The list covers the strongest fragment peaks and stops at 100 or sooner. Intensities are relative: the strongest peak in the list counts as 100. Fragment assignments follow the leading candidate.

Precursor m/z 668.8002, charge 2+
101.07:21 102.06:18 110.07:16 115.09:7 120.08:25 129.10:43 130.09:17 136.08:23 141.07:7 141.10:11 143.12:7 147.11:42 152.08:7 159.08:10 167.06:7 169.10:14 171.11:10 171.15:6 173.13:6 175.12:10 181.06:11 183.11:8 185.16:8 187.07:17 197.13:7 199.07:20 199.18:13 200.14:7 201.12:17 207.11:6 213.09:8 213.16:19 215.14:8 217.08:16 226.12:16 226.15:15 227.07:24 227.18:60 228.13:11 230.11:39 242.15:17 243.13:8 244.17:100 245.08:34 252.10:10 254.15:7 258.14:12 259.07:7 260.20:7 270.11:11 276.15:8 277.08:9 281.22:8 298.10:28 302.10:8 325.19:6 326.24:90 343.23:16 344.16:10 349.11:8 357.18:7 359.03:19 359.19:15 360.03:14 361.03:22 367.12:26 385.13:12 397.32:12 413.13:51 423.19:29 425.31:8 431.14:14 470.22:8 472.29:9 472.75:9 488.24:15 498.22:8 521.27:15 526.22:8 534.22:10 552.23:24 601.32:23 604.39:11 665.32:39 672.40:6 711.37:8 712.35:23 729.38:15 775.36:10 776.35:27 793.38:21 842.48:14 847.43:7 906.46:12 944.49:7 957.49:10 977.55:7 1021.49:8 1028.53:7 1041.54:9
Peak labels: 147.11 (y1), 276.15 (y2), 423.19 (y3), 552.23 (y4), 665.32 (y5), 793.38 (y6), 906.46 (y7), 1021.49 (y8), 245.08 (b2), 431.14 (b4), 129.10 (y1-18), 130.09 (y1-17), 258.14 (y2-18), 359.19 (y3-64), 488.24 (y4-64), 534.22 (y4-18), 601.32 (y5-64), 729.38 (y6-64), 775.36 (y6-18), 776.35 (y6-17), 957.49 (y8-64), 1028.53 (y9-64), 227.07 (b2-18), 298.10 (b3-18), 413.13 (b4-18), 526.22 (b5-18), 102.06 (a1), 217.08 (a2), 302.10 (internal DAD), 357.18 (internal DLQ), 101.07 (imm. Q)
Leading candidate: EDADLQLEM[Oxidation]EK - 0.99
Formula: C54H89N13O24S
Monoisotopic mass: 1335.5864 Da
Bond coverage: 9 of 10
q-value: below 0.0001
Measured neutral mass: 1335.586 Da

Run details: The sample comes from Drosophila melanogaster. Cleaved with trypsin. Acquisition: HCD on Q Exactive.